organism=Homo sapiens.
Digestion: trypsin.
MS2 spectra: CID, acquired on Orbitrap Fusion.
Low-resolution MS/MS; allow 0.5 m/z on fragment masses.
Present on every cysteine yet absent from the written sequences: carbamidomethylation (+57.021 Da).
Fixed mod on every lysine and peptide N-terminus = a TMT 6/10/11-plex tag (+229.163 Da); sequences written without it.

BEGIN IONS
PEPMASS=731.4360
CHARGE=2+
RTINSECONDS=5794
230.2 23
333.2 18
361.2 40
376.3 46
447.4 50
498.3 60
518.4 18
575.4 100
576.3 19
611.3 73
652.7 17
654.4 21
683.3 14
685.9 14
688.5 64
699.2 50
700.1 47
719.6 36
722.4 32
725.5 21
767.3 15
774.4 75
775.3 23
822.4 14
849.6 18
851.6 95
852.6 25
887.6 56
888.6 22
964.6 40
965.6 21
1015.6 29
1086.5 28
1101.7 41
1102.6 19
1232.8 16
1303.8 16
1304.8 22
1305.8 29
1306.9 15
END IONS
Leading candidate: MHLYLGAAK
Estimated confidence: 99%
Chemical formula: C62[13C]8H114N14[15N]2O15S
Monoisotopic mass: 1460.8579 Da
Precursor error: -0.3 ppm
Explained intensity: 72%
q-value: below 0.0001
Observed mass: 1460.857 Da
Ion assignments:
333.2: a(1)+
361.2: b(1)+
376.3: y(1)+
447.4: y(2)+
498.3: b(2)+
518.4: y(3)+
575.4: y(4)+
576.3: y(4)+ 13C
611.3: b(3)+
688.5: y(5)+
722.4: prec-H2O++
774.4: b(4)+
775.3: b(4)+ 13C
851.6: y(6)+
852.6: y(6)+ 13C
887.6: b(5)+
888.6: b(5)+ 13C
964.6: y(7)+
965.6: y(7)+ 13C
1015.6: b(7)+
1086.5: b(8)+
1101.7: y(8)+
1102.6: y(8)+ 13C